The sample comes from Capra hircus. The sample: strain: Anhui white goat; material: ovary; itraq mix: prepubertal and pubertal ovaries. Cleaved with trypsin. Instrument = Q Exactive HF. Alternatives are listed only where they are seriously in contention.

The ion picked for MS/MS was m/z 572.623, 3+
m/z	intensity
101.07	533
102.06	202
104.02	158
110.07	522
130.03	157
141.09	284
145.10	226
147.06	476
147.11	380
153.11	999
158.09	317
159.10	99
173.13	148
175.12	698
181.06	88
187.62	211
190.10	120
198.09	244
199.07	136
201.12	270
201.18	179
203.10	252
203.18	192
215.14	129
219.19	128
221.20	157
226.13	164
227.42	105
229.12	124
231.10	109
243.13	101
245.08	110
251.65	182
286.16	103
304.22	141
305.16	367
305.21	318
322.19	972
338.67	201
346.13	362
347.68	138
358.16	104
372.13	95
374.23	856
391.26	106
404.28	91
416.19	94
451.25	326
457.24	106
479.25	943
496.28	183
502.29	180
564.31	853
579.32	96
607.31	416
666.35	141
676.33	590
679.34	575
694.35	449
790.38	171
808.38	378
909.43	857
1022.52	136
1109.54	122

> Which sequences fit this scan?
{"[iTRAQ8plex]-C[Propionamide]QSLTEDLEFR": 0.90}

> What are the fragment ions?
101.07 (Q immonium), 102.06 (E immonium), 158.09 (y1-NH3), 173.13 (int(SL-CO)), 175.12 (y1), 201.12 (int(SL)), 203.10 (int(TE-CO)), 215.14 (int(LT)), 229.12 (int(DL)), 231.10 (int(TE)), 243.13 (int(LE)), 245.08 (int(ED)), 305.16 (y2-NH3), 322.19 (y2), 346.13 (int(TED)), 358.16 (int(EDL)), 479.25 (b1), 564.31 (y4), 579.32 (a2), 607.31 (b2), 666.35 (a3), 676.33 (b3-H2O), 679.34 (y5), 694.35 (b3), 790.38 (y6-H2O), 808.38 (y6), 909.43 (y7), 1022.52 (y8), 1109.54 (y9)

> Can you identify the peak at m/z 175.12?
m/z 175.12 is assigned as y1, that is, the last residue (R), charge 1+.

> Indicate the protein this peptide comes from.
Lamin B1 (A0A8C2PHM6), residues 245 to 255; the same sequence is also encoded elsewhere (other genes: 3).

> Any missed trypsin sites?
None were missed.